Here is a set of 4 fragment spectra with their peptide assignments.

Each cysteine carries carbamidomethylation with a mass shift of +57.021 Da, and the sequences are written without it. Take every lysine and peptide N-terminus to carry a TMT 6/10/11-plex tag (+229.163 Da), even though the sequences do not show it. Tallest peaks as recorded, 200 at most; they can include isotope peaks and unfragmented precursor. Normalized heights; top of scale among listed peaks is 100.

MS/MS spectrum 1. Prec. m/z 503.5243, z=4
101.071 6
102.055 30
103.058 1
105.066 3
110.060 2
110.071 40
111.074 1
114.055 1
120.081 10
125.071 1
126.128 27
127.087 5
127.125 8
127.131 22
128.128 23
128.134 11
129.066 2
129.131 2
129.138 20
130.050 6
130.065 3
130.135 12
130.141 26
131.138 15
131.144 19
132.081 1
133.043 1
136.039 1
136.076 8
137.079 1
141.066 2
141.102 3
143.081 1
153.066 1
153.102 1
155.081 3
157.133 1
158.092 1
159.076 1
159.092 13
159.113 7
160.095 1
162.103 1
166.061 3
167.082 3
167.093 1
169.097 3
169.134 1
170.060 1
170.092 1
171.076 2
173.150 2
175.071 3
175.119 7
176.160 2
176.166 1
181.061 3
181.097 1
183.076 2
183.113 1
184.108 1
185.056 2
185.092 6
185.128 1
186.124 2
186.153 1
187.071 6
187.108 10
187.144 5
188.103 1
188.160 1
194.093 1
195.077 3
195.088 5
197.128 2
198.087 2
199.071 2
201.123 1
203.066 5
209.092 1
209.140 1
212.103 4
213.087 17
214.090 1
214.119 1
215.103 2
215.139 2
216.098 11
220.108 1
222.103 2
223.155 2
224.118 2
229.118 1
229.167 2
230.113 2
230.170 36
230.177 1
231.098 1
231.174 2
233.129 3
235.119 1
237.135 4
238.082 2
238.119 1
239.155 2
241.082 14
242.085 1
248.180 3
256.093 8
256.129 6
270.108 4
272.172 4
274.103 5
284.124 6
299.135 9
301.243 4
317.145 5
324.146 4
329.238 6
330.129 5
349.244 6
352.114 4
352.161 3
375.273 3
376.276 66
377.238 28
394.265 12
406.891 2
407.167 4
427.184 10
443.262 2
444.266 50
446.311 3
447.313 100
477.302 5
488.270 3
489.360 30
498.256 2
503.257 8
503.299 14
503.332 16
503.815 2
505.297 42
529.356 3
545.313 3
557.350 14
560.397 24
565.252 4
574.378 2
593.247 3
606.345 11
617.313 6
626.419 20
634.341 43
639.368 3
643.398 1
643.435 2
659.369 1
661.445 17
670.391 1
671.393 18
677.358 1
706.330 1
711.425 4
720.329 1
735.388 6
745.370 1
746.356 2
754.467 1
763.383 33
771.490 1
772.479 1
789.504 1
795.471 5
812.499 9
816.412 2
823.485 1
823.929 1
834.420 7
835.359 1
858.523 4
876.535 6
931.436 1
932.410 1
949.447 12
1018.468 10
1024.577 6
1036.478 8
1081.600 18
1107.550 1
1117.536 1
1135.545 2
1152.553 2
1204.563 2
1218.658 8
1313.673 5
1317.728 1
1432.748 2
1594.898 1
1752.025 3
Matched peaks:
m/z 376.28: y1
m/z 447.31: y2
m/z 560.40: y3
m/z 661.45: y4
m/z 789.50: y5
m/z 876.54: y6
m/z 377.24: b1
m/z 505.30: b2
m/z 634.34: b3
m/z 763.38: b4
m/z 834.42: b5
m/z 949.45: b6
m/z 1036.48: b7
m/z 1135.55: b8
m/z 643.44: y4-H2O
m/z 771.49: y5-H2O
m/z 772.48: y5-NH3
m/z 858.52: y6-H2O
m/z 488.27: b2-NH3
m/z 617.31: b3-NH3
m/z 745.37: b4-H2O
m/z 746.36: b4-NH3
m/z 816.41: b5-H2O
m/z 931.44: b6-H2O
m/z 1018.47: b7-H2O
m/z 1117.54: b8-H2O
m/z 1204.56: b9-H2O
m/z 349.24: a1
m/z 477.30: a2
m/z 606.35: a3
m/z 735.39: a4
m/z 1107.55: a8
m/z 157.13: int LA-CO
m/z 159.08: int AD-CO
m/z 159.11: int SV-CO
m/z 169.10: int SV-H2O
m/z 175.07: int DS-CO
m/z 185.06: int DS-H2O
m/z 185.13: int LA
m/z 187.07: int AD
m/z 187.11: int SV
m/z 187.14: int TL-CO
m/z 188.10: int SQ-CO
m/z 197.13: int TL-H2O
m/z 198.09: int SQ-H2O
m/z 203.07: int DS
m/z 212.10: int QT-H2O
m/z 215.14: int TL
m/z 216.10: int SQ
m/z 230.11: int QT
m/z 256.09: int ADS-H2O
m/z 274.10: int ADS
m/z 299.14: int SQT-H2O
m/z 317.15: int SQT
m/z 330.13: int EEA
m/z 101.07: imm Q
m/z 102.06: imm E
m/z 120.08: imm F
m/z 230.17: intact tag
m/z 126.13: tag reporter
m/z 127.13: tag reporter
m/z 127.13: tag reporter
m/z 128.13: tag reporter
m/z 128.13: tag reporter
m/z 129.13: tag reporter
m/z 129.14: tag reporter
m/z 130.14: tag reporter
m/z 130.14: tag reporter
m/z 131.14: tag reporter
m/z 131.14: tag reporter
m/z 103.06: imm E isotope
m/z 231.17: intact tag isotope
Call: FQEEADSVSQTLAK
ID confidence: 0.99
PTMs: only the fixed ones
Monoisotopic mass: 2010.0675 Da
Bonds covered: 13 of 13
Precursor neutral mass: 2010.068 Da

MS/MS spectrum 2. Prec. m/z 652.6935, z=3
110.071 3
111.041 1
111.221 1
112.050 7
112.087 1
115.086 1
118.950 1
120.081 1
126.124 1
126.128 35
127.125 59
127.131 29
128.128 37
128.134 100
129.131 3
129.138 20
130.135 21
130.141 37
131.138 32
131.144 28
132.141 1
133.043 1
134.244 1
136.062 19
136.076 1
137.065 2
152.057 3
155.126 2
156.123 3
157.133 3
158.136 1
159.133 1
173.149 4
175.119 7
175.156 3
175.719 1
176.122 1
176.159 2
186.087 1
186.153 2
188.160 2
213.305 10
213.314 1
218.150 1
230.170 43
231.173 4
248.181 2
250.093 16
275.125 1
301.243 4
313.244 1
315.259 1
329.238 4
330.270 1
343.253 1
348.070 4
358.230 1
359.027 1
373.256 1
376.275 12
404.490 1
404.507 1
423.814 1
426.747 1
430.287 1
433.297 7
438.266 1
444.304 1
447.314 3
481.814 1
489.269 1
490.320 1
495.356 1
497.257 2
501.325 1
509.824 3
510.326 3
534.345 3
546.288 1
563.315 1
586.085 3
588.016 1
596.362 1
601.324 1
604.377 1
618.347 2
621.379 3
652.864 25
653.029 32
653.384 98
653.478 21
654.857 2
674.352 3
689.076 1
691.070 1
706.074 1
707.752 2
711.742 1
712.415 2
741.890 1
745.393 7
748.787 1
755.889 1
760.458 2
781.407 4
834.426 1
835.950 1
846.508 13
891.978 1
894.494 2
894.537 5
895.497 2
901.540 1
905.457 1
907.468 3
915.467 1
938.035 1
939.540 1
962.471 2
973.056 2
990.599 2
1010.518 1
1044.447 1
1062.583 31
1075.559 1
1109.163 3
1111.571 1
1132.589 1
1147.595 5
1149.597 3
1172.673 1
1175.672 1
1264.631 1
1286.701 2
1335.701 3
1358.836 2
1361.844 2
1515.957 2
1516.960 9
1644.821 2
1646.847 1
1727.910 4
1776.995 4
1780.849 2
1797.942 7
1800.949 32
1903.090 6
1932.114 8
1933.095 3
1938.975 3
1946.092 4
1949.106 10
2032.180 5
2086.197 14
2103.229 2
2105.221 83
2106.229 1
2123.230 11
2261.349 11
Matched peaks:
m/z 376.28: y1
m/z 447.31: y2
m/z 534.35: y3
m/z 621.38: y4
m/z 781.41: y5
m/z 894.49: y6
m/z 846.51: b4
m/z 1062.58: b6
m/z 1175.67: b7
m/z 1335.70: b8
m/z 430.29: y2-NH3
m/z 133.04: imm C(cam)
m/z 230.17: intact tag
m/z 126.12: tag reporter
m/z 126.13: tag reporter
m/z 127.13: tag reporter
m/z 127.13: tag reporter
m/z 128.13: tag reporter
m/z 128.13: tag reporter
m/z 129.13: tag reporter
m/z 129.14: tag reporter
m/z 130.14: tag reporter
m/z 130.14: tag reporter
m/z 131.14: tag reporter
m/z 131.14: tag reporter
m/z 132.14: tag reporter isotope
m/z 231.17: intact tag isotope
m/z 895.50: y6 isotope
Call: GSKDTDICSSAK
ID confidence: 0.90
PTMs: only the fixed ones
Monoisotopic mass: 1955.0602 Da
Bonds covered: 7 of 11
Precursor neutral mass: 1955.059 Da

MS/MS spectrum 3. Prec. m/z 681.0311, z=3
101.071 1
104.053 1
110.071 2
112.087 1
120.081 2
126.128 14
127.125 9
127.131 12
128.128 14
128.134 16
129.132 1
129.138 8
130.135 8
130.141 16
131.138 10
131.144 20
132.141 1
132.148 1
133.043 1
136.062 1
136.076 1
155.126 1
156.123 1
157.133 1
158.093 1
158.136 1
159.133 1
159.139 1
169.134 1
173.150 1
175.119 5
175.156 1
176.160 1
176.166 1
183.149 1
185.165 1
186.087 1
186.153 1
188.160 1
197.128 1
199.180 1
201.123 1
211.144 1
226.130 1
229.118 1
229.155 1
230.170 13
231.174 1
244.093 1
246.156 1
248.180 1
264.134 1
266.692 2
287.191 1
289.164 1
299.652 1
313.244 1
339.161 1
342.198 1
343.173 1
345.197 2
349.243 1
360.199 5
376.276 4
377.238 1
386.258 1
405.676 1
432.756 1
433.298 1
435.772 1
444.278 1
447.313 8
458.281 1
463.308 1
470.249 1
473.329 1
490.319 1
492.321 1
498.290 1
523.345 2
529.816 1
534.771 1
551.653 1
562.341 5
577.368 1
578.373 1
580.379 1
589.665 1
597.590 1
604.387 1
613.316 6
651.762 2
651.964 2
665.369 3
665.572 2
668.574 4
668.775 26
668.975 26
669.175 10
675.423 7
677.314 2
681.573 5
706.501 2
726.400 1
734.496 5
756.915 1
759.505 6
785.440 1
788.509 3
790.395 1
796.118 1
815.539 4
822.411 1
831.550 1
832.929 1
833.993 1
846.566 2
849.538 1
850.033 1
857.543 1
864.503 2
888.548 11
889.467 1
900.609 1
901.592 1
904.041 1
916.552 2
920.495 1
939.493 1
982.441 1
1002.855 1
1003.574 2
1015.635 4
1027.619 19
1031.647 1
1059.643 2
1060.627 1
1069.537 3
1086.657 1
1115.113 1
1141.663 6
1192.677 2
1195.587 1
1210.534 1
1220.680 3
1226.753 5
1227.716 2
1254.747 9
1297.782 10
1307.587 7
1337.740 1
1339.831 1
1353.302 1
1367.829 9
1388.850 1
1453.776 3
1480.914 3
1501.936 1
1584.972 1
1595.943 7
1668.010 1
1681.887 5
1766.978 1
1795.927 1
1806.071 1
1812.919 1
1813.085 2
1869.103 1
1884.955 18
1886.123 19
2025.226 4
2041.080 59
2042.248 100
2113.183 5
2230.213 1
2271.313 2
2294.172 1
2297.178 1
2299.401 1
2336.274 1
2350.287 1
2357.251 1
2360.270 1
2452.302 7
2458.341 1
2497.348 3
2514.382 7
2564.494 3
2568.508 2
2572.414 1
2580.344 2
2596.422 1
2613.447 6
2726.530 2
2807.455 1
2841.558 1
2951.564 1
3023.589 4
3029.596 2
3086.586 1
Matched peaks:
m/z 175.12: y1
m/z 246.16: y2
m/z 360.20: y3
m/z 822.41: y7
m/z 982.44: y8
m/z 1210.53: y10
m/z 1307.59: y11
m/z 832.93: y12++
m/z 377.24: b1
m/z 734.50: b2
m/z 831.55: b3
m/z 1059.64: b5
m/z 1453.78: b8
m/z 1681.89: b10
m/z 1795.93: b11
m/z 158.09: y1-NH3
m/z 343.17: y3-NH3
m/z 889.47: b11-H2O++
m/z 349.24: a1
m/z 706.50: a2
m/z 1031.65: a5
m/z 2041.08: parent
m/z 104.05: imm M
m/z 112.09: imm R-NH3
m/z 120.08: imm F
m/z 133.04: imm C(cam)
m/z 230.17: intact tag
m/z 126.13: tag reporter
m/z 127.13: tag reporter
m/z 127.13: tag reporter
m/z 128.13: tag reporter
m/z 128.13: tag reporter
m/z 129.13: tag reporter
m/z 129.14: tag reporter
m/z 130.14: tag reporter
m/z 130.14: tag reporter
m/z 131.14: tag reporter
m/z 131.14: tag reporter
m/z 132.14: tag reporter isotope
m/z 132.15: tag reporter isotope
m/z 231.17: intact tag isotope
Call: FKPPMCFSLDNAR
ID confidence: 0.90
PTMs: only the fixed ones
Monoisotopic mass: 2040.0691 Da
Bonds covered: 9 of 12
Precursor neutral mass: 2040.071 Da

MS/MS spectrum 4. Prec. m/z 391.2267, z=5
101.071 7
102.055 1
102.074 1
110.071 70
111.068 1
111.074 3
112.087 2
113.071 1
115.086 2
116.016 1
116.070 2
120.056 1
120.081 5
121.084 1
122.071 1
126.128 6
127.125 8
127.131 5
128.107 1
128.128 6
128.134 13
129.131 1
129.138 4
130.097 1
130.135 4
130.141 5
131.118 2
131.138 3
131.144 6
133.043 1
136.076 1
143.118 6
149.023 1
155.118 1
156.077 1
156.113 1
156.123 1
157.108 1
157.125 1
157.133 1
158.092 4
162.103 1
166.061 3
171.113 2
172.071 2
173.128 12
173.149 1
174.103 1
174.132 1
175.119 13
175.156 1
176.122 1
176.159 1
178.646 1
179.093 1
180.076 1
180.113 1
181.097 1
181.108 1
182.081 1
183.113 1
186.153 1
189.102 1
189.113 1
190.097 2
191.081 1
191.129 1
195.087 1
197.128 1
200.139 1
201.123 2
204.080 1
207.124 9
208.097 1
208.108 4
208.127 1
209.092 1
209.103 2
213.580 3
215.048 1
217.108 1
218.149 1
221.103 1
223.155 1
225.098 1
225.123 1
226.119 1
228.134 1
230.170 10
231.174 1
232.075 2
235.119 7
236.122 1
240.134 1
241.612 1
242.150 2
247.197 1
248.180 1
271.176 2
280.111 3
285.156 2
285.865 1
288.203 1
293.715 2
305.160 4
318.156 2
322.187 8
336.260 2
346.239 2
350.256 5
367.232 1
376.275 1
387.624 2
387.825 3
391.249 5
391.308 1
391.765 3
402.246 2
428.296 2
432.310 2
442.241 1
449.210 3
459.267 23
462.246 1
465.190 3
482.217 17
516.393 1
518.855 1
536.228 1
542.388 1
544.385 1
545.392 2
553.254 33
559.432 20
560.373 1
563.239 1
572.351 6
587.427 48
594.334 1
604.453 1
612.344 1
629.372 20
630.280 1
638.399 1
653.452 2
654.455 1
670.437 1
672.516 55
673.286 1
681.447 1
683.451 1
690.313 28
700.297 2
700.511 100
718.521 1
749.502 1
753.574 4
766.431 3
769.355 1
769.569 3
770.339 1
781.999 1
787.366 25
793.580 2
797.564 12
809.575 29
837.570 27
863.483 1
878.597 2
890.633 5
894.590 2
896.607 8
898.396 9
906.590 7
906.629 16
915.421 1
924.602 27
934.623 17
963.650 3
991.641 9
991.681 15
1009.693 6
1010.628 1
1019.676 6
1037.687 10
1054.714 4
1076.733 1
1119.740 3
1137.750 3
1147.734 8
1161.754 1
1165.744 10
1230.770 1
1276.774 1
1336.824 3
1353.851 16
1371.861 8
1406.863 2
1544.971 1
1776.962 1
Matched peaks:
m/z 175.12: y1
m/z 322.19: y2
m/z 482.22: y3
m/z 241.61: y3++
m/z 553.25: y4
m/z 690.31: y5
m/z 787.37: y6
m/z 915.42: y7
m/z 587.43: b1
m/z 700.51: b2
m/z 837.57: b3
m/z 924.60: b4
m/z 1037.69: b5
m/z 1165.74: b6
m/z 157.11: y1-H2O
m/z 158.09: y1-NH3
m/z 305.16: y2-NH3
m/z 465.19: y3-NH3
m/z 536.23: y4-NH3
m/z 673.29: y5-NH3
m/z 770.34: y6-NH3
m/z 898.40: y7-NH3
m/z 906.59: b4-H2O
m/z 1019.68: b5-H2O
m/z 1147.73: b6-H2O
m/z 559.43: a1
m/z 672.52: a2
m/z 809.58: a3
m/z 896.61: a4
m/z 1009.69: a5
m/z 1137.75: a6
m/z 387.62: parent-H2O^5
m/z 387.83: parent-NH3^5
m/z 173.13: int SL-CO
m/z 181.11: int HA-CO
m/z 183.11: int SL-H2O
m/z 201.12: int SL
m/z 204.08: int AC-CO
m/z 207.12: int PH-CO
m/z 209.10: int HA
m/z 225.10: int HS
m/z 226.12: int QP
m/z 232.08: int AC
m/z 235.12: int PH
m/z 242.15: int LQ
m/z 101.07: imm Q
m/z 110.07: imm H
m/z 112.09: imm R-NH3
m/z 120.08: imm F
m/z 133.04: imm C(cam)
m/z 230.17: intact tag
m/z 126.13: tag reporter
m/z 127.13: tag reporter
m/z 127.13: tag reporter
m/z 128.13: tag reporter
m/z 128.13: tag reporter
m/z 129.13: tag reporter
m/z 129.14: tag reporter
m/z 130.14: tag reporter
m/z 130.14: tag reporter
m/z 131.14: tag reporter
m/z 131.14: tag reporter
m/z 102.07: imm Q isotope
m/z 111.07: imm H isotope
m/z 121.08: imm F isotope
m/z 174.13: int SL-CO isotope
m/z 176.12: y1 isotope
m/z 208.13: int PH-CO isotope
m/z 231.17: intact tag isotope
m/z 236.12: int PH isotope
Call: KLHSLQPHACFR
ID confidence: 0.99
PTMs: only the fixed ones
Monoisotopic mass: 1951.0980 Da
Bonds covered: 11 of 11
Precursor neutral mass: 1951.097 Da

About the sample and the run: The sample was taken from Homo sapiens. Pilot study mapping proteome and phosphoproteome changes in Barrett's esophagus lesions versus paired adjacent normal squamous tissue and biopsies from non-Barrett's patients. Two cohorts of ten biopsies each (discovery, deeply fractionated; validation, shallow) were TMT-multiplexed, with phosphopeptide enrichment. The proteins were cleaved with trypsin. Analysis was carried out on Q Exactive HF-X. Fragment m/z values are singly charged equivalents where a charge could be assigned, and as recorded otherwise.